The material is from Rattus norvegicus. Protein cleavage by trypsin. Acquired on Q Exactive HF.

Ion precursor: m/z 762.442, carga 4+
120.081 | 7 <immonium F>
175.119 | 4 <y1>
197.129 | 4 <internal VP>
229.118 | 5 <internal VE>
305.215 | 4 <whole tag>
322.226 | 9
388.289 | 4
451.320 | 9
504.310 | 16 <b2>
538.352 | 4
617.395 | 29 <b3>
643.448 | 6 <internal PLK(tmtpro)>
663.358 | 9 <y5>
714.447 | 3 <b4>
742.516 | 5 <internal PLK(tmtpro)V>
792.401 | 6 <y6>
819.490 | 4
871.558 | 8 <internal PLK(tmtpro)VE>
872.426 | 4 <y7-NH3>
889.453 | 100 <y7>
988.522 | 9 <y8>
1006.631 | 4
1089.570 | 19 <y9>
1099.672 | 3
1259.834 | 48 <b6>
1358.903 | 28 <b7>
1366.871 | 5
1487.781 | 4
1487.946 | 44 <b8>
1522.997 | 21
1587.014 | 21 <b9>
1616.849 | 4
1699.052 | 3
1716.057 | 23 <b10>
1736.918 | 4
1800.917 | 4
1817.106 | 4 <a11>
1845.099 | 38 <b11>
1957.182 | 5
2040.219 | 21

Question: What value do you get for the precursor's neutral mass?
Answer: Neutral mass = 4 × (m/z − 1.00728) = 3045.739 Da.

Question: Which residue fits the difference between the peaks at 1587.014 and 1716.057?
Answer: The interval measures 129.043 and matches glutamate (E), residue mass 129.043.

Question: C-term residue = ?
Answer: Arginine, written R.

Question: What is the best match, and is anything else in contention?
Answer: (tmtpro)-AQLPLK(tmtpro)VEVEEITVPENFVQR
Estimated confidence: high, 99%

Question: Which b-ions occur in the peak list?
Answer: b2, b3, b4, b6, b7, b8, b9, b10 and b11.

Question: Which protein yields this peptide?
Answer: Fucose kinase (Fcsk, A0ABK0LNN2), residues 951 to 971.

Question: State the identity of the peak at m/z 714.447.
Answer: At m/z 714.447: b4, corresponding to the first 4 residues (AQLP), charge 1+.

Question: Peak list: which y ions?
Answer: y1, y5, y6, y7, y8 and y9.